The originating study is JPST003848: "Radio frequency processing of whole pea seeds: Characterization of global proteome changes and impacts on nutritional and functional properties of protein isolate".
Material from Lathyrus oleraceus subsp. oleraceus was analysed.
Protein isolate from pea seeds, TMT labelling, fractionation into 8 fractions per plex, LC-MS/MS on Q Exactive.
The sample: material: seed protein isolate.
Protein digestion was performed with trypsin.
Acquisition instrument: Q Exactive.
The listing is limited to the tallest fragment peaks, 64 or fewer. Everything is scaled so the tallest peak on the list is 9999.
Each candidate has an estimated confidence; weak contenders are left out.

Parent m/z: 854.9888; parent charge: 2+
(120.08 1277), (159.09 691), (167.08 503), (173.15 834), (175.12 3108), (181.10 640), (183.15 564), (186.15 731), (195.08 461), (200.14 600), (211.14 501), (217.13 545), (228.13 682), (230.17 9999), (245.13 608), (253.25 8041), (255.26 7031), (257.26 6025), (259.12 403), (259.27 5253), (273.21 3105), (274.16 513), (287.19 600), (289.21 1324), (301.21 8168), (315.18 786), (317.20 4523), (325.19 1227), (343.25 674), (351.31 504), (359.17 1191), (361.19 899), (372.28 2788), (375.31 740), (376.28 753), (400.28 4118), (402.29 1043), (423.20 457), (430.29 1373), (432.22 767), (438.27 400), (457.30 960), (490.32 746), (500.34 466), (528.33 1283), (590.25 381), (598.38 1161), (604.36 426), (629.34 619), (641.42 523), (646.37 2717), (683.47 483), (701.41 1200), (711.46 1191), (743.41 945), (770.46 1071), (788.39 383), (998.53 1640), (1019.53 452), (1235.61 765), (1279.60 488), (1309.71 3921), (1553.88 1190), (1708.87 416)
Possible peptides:
1. [TMT6plex]-AVPTLPINLEDAAR	0.90
PTMs: a TMT 6/10/11-plex tag on the N-terminus; Chemical formula: C73[13C]4H130N19[15N]O23; Backbone bonds with an ion: 7 of 13; Taxon: Pisum sativum; Neutral mass: 1707.963 Da
Fragment matches: 175.12 [y1], 230.17 [intact tag], 273.21 [a1], 301.21 [b1], 325.19 [internal PIN], 372.28 [a2], 400.28 [b2], 432.22 [y4], 438.27 [internal LPIN], 598.38 [b4], 683.47 [a5], 711.46 [b5], 788.39 [y7], 998.53 [y9], 1309.71 [y12]